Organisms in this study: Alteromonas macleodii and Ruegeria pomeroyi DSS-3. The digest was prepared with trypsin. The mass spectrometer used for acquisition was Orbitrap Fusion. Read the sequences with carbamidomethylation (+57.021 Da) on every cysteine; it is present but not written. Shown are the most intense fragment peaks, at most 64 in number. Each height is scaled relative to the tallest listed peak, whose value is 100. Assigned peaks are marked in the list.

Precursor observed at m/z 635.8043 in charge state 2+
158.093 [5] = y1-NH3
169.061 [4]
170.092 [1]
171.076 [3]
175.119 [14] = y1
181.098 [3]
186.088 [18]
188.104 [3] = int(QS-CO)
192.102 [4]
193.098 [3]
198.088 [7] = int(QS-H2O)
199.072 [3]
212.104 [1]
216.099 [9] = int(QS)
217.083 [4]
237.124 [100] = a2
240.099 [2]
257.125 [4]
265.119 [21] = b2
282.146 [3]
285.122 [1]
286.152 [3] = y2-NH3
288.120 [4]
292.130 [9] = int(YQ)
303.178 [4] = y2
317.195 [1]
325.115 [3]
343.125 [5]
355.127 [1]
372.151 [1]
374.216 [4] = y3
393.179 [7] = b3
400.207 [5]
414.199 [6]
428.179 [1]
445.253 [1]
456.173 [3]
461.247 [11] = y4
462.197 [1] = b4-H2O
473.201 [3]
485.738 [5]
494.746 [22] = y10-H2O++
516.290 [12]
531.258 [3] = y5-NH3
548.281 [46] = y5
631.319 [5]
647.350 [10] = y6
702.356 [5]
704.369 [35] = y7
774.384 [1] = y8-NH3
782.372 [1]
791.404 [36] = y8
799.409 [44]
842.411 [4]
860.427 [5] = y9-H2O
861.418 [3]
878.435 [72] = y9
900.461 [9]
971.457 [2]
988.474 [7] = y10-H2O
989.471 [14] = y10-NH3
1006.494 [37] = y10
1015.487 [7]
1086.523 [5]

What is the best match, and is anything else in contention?
TYQSSGVSSAQR
Probability: 99%
Further peaks fit a co-eluting peptide: ANADTPADAQAAR (2+), giving b2 186.088, b3 257.125, y3 317.195, b4 372.151, y4 445.253, b5 473.201, y5 516.290, y6 631.319, y7 702.356, y8 799.409, y9 900.461, y10 1015.487, y11 1086.523